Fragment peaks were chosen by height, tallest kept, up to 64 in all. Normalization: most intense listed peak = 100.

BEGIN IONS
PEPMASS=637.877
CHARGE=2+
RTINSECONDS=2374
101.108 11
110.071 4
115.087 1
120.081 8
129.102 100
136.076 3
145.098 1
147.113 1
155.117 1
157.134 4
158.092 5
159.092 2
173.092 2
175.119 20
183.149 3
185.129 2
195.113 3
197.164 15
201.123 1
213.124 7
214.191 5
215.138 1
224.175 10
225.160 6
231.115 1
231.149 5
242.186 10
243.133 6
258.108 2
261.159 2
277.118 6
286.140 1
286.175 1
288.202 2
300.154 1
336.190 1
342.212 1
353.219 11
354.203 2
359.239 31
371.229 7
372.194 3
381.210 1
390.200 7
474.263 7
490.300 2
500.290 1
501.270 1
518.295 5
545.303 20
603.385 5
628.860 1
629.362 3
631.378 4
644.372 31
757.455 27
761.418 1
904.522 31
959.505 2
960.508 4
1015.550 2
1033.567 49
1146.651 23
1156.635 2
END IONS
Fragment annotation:
m/z 101.108: a1
m/z 120.081: immonium F
m/z 157.134: int. AL-CO
m/z 158.092: y1-NH3
m/z 175.119: y1
m/z 185.129: int. AL
m/z 214.191: a2
m/z 215.138: int. LE-CO
m/z 224.175: b2-H2O
m/z 225.160: b2-NH3
m/z 242.186: b2
m/z 243.133: int. LE
m/z 258.108: int. ADA
m/z 261.159: int. FL
m/z 277.118: int. EF
m/z 286.140: int. VAD
m/z 288.202: y2
m/z 300.154: int. DAL
m/z 342.212: y3-NH3
m/z 353.219: b3-H2O
m/z 354.203: b3-NH3
m/z 359.239: y3
m/z 371.229: b3
m/z 372.194: int. LEF-H2O
m/z 390.200: int. LEF
m/z 474.263: y4
m/z 490.300: a4
m/z 500.290: b4-H2O
m/z 501.270: b4-NH3
m/z 518.295: b4
m/z 545.303: y5
m/z 603.385: a5
m/z 629.362: p-NH3++
m/z 631.378: b5
m/z 644.372: y6
m/z 757.455: y7
m/z 904.522: y8
m/z 1015.550: y9-H2O
m/z 1033.567: y9
m/z 1146.651: y10
Top candidate: KLEFLVADALR
Match confidence: 0.99
Modified residues: none; Theoretical neutral mass: 1273.7394 Da; Matched intensity: 69%; Observed mass: 1273.739 Da; Residues the ladder does not order: none

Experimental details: The material is from Salmonella enterica subsp. enterica serovar Cerro. The sample: strain: Cerro 87; material: cell lysate pull-down; medium: LB; treatment: PT-modified DNA probe B12 pull-down. Proteins were proteolysed with trypsin. Measurements were performed with Q Exactive as the instrument.